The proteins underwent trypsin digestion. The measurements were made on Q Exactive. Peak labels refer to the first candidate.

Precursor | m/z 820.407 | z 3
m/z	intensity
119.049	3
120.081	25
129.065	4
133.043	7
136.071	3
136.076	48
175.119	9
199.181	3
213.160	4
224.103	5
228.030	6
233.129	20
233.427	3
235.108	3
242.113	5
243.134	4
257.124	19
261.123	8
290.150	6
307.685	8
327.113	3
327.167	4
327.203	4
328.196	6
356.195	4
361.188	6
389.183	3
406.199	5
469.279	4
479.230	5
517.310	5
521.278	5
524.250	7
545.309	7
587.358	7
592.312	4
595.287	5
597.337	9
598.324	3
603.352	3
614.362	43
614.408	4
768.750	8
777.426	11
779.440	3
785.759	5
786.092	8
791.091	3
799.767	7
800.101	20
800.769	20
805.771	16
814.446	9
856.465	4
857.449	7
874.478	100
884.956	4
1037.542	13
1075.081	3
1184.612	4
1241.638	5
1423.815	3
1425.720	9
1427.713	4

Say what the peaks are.
120.081 -> Imm-F, 129.065 -> b2, 133.043 -> Imm-C(cam), 136.076 -> Imm-Y, 175.119 -> y1, 213.160 -> VL internal, 224.103 -> PSG-H2O internal, 233.129 -> YP-CO internal, 242.113 -> PSG internal, 243.134 -> LE internal, 257.124 -> b3, 261.123 -> YP internal, 307.685 -> y5^2+, 327.167 -> PTQ internal, 328.196 -> a4, 356.195 -> b4, 389.183 -> PSGF internal, 406.199 -> LEY internal, 469.279 -> b5, 517.310 -> y4, 597.337 -> y5-NH3, 598.324 -> b6, 614.362 -> y5, 777.426 -> y6, 856.465 -> b8-H2O, 857.449 -> b8-NH3, 1037.542 -> y8, 1184.612 -> y9, 1241.638 -> y10, 1425.720 -> y12

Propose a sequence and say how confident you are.
  AGQVLEYLC(+57.02)PSGFYPYPTQIR	99%

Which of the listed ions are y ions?
y1, y4, y5, y6, y8, y9, y10 and y12.

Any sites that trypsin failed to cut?
Zero.

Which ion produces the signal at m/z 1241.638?
Ion: y10. m/z: 1241.638. Corresponds to the last 10 residues (GFYPYPTQIR), charge 1+.

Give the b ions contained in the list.
b2, b3, b4, b5 and b6.